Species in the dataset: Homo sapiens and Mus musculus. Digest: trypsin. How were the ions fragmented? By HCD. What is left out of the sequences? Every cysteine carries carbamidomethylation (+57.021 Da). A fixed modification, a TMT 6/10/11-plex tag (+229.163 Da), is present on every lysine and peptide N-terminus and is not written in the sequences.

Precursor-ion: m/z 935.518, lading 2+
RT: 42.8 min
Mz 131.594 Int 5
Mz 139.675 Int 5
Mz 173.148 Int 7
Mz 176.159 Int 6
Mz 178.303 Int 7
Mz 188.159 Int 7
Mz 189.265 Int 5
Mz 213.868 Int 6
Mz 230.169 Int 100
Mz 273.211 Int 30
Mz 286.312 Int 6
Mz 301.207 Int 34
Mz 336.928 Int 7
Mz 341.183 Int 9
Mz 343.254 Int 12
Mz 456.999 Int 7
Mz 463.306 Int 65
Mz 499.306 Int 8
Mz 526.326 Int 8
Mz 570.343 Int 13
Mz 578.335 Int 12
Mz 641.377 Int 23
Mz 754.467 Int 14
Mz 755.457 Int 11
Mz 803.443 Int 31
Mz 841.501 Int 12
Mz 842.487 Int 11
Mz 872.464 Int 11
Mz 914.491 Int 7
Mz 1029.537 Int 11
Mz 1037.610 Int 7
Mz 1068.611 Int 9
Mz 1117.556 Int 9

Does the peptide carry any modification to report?
The answer is no.

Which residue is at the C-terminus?
Lysine, K.

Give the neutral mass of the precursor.
1869.021 Da, which is the difference m/z − 1.00728 multiplied by 2.

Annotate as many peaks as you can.
230.169 → tag ion
273.211 → a1
301.207 → b1
341.183 → int(PTAA)
463.306 → y2
499.306 → b3
570.343 → b4
578.335 → y3
641.377 → b5
754.467 → b6
803.443 → y5
841.501 → b7
1029.537 → y7

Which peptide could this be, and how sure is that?
APTAALSPEPQDSK
Probability: 0.99